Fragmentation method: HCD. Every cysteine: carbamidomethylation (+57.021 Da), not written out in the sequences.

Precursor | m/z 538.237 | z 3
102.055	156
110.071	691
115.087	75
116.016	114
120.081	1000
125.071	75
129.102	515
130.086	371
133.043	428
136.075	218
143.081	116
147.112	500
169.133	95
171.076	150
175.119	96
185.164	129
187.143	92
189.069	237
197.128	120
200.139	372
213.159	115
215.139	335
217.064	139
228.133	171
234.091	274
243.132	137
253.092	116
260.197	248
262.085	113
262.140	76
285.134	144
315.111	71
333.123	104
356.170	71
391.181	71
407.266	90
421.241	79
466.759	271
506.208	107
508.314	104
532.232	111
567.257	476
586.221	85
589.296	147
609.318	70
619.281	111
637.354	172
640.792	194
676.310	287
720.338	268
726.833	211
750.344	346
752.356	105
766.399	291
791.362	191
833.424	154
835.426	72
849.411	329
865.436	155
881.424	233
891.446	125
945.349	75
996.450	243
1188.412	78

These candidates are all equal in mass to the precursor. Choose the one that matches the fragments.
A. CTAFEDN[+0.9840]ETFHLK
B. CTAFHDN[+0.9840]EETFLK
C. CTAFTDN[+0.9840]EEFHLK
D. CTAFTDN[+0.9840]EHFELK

B fits best. The b and y ion matches total 8 for A, 14 for B, 8 for C and 8 for D.

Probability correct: 99%
Peak annotations: 147.112 y1, 260.197 y2, 407.266 y3, 508.314 y4, 637.354 y5, 766.399 y6, 881.424 y7, 996.450 y8, 567.257 y9^2, 640.792 y10^2, 676.310 y11^2, 726.833 y12^2, 262.085 b2, 333.123 b3, 129.102 y1-H2O, 130.086 y1-NH3, 315.111 b3-H2O, 133.043 a1, 234.091 a2, 532.232 precursor-H2O^3, 253.092 internal-HD, 285.134 internal-FH, 356.170 internal-AFH, 102.055 immonium E, 110.071 immonium H, 120.081 immonium F